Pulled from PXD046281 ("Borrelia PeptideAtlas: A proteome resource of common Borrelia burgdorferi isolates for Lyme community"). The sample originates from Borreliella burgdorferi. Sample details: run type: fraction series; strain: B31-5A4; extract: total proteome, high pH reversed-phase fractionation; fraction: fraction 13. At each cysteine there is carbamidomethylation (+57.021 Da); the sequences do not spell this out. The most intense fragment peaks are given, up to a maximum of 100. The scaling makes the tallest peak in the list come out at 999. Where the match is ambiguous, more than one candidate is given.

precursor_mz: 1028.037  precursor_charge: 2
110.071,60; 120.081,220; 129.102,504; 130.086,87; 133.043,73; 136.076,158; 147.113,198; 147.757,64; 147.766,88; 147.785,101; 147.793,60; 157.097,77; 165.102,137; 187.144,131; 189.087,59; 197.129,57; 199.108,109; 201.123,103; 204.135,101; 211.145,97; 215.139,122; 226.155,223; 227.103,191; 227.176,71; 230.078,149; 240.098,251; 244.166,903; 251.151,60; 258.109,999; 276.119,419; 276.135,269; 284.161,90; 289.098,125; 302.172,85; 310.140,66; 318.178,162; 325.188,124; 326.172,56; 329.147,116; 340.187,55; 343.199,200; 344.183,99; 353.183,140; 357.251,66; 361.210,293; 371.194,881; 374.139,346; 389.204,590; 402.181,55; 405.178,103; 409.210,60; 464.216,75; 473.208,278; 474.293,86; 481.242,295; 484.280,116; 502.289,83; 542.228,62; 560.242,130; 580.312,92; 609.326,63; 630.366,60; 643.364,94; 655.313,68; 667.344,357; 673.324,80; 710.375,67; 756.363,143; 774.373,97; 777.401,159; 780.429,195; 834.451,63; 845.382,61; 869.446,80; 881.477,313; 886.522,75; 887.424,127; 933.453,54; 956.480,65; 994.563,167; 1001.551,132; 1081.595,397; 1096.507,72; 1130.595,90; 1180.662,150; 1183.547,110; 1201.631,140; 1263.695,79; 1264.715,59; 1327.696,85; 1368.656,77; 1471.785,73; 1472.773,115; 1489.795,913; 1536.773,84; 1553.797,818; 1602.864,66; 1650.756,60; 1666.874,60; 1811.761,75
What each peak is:
mz,ion
147.113,y_1 +K
204.135,y_2 +G
318.178,y_3 +N
481.242,y_4 +Y
580.312,y_5 +V
667.344,y_6 +S
780.429,y_7 +I
881.477,y_8 +T
994.563,y_9 +L
1081.595,y_10 +S
1180.662,y_11 +V
1327.696,y_12 +M[+15.9949]
1553.797,y_14 +PE
777.401,y_14^2+
1666.874,y_15 +I
276.119,b_3 +SST
389.204,b_4 +I
502.289,b_5 +I
129.102,y_1-H2O
130.086,y_1-NH3
464.216,y_4-NH3
1263.695,y_12-CH4SO
1489.795,y_14-CH4SO
1536.773,y_14-NH3
1602.864,y_15-CH4SO
258.109,b_3-H2O
371.194,b_4-H2O
484.280,b_5-H2O
710.375,b_7-H2O
956.480,b_9-H2O
361.210,a_4
474.293,a_5
187.144,int(TI-CO)
189.087,int(ST)
197.129,int(TI-H2O)
199.108,int(PE-CO)
201.123,int(SL)
211.145,int(IP)
215.139,int(TI)
227.103,int(PE)
227.176,int(II)
284.161,int(STI-H2O)
302.172,int(STI)
340.187,int(IPE)
374.139,int(PEM[+15.9949])
473.208,int(PEM[+15.9949]V)
560.242,int(PEM[+15.9949]VS)
673.324,int(PEM[+15.9949]VSL)
136.076,immonium Y
1264.715,y_12-CH4SO isotope
Peptide: SSTIIPEM[+15.9949]VSLTISVYNGK
Match confidence: 99%
Also possible: none close
Chemical formula: C90H151N21O31S | Theoretical neutral mass: 2054.0606 Da | Stretches of unproven order: S1-T3, P6-E7